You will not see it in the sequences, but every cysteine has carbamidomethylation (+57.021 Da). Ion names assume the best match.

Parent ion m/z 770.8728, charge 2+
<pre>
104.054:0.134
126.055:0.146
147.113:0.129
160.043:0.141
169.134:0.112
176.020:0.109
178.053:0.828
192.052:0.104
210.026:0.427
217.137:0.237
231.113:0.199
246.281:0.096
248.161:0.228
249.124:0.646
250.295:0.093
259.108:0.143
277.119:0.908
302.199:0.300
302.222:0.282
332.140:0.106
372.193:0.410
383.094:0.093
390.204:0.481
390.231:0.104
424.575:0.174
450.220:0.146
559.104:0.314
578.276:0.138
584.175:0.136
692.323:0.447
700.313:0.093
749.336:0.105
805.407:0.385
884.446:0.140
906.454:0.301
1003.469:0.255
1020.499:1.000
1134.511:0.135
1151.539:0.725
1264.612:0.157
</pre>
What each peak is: 147.113 [y1+]; 248.161 [y2+]; 450.220 [y4+]; 578.276 [y5+]; 692.323 [y6+]; 805.407 [y7+]; 906.454 [y8+]; 1020.499 [y9+]; 1151.539 [y10+]; 1264.612 [y11+]; 277.119 [b2+]; 390.204 [b3+]; 1003.469 [y9-NH3+]; 1134.511 [y10-NH3+]; 259.108 [b2-H2O+]; 372.193 [b3-H2O+]; 249.124 [a2+]; 104.054 [immonium M]
Top hit: EFLMNTLNQSDTK
Reliability: confident
Elemental formula: C65H105N17O24S
Protein: Pre-mRNA cleavage complex 2 protein Pcf11 (PCF11, O94913)
Residues whose order the peaks leave open: E1-F2, S10-D11

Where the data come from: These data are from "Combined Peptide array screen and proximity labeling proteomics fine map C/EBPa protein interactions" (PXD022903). The sample is from Homo sapiens. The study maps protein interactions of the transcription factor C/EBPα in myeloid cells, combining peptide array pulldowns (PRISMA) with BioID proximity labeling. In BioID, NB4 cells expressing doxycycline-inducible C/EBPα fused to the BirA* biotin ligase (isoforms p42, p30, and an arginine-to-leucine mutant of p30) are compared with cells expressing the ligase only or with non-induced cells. Conditions of this sample: strain: NB4; material: cells; extract: neutravidin pulldown of biotinylated proteins; method: BioID, label-free DDA, Q Exactive HF-X. The sample was digested using trypsin. Note that fragmentation was by HCD.